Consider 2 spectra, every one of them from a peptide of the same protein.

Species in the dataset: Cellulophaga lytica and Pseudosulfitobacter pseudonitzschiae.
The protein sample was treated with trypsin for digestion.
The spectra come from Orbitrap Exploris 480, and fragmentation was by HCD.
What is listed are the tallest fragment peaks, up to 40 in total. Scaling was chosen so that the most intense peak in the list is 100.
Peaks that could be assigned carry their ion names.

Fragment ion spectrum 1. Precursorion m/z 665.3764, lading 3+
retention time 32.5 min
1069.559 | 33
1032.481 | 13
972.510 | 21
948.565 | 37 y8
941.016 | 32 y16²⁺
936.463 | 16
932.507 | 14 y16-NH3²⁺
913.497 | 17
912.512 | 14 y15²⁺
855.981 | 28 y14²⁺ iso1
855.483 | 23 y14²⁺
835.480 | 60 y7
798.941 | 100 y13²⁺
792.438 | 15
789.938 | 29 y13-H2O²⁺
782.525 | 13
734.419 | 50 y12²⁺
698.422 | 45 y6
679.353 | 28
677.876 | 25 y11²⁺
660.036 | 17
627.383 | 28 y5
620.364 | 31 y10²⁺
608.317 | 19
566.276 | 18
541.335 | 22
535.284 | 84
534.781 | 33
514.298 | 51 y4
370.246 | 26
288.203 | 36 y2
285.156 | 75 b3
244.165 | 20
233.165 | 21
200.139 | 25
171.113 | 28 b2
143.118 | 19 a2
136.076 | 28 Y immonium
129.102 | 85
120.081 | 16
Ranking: {"LGNIELDYKLHALPELR": "near certain"}

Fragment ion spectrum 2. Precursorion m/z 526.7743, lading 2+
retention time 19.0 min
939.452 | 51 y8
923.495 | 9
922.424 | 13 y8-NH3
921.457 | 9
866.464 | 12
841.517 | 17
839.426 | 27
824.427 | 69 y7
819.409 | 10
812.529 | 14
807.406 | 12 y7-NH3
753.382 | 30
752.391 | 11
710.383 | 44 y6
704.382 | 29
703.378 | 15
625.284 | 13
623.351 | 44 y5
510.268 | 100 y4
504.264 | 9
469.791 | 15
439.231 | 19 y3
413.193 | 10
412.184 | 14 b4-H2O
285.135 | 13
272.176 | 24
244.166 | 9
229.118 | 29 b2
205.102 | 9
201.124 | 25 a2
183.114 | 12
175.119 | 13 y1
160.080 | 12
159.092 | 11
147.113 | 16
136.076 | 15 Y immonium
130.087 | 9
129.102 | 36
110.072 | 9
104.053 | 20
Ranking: {"LDNSIATYR": "near certain"}

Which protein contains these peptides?
TonB-dependent receptor plug (Celly_2429, F0RHI0, Cellulophaga lytica).

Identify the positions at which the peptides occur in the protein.
LGNIELDYKLHALPELR (455-471), LDNSIATYR (490-498).

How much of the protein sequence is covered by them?
Of the 1027 residues in the protein, the peptides cover 26, or 3%.